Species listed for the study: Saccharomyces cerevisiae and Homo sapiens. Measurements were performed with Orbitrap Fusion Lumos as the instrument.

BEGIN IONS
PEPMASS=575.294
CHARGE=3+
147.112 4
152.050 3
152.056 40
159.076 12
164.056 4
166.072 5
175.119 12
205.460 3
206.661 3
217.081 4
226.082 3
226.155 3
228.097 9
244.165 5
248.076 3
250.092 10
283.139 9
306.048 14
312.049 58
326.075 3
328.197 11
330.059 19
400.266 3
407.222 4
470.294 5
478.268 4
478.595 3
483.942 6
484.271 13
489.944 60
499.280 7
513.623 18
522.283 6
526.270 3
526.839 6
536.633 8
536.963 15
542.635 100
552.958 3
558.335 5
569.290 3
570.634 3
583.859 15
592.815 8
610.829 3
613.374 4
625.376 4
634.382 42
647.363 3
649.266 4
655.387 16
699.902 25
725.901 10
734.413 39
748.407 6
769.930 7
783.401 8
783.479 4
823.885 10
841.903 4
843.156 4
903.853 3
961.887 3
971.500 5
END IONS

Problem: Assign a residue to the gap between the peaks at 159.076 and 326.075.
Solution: The residue matching the gap of 166.999 is serine (S) with phosphorylation, residue mass 166.998.

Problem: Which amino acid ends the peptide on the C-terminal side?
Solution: R, arginine.

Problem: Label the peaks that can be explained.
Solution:
- y(1) +R, 175.119
- y(3) +PK, 400.266
- y(5) +SA, 558.335
- y(6) +P, 655.387
- y(6)^2, 328.197
- y(7) +K, 783.479
- y(8)^2 +R, 470.294
- y(9)^2 +L, 526.839
- y(10)^2 +N, 583.859
- y(11)^2 +T, 634.382
- y(12)^2 +M, 699.902
- y(13)^2 +S[Phospho], 783.401
- b(2) +SA, 159.076
- b(3) +S[Phospho], 326.075
- y(11)-18^2, 625.376
- y(13)-98^2, 734.413
- y(14)-98^2, 769.930
- b(3)-98, 228.097
- b(9)-98, 971.500
- precursor-98^3, 542.635
- precursor-18^3, 569.290
- KP internal, 226.155

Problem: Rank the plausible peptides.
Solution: SAS[Phospho]MTNLRKPSAPKR (confident, 99%)

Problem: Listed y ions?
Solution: y1, y3, y5, y6, y7, y8, y9, y10, y11, y12 and y13.

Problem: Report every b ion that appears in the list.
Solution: b2 and b3.

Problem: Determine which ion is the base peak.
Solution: m/z 542.635 is precursor-98^3: the whole peptide after loss of phosphoric acid.

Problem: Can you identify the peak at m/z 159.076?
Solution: The signal at m/z 159.076 corresponds to b(2), namely the first 2 residues (SA), charge 1+.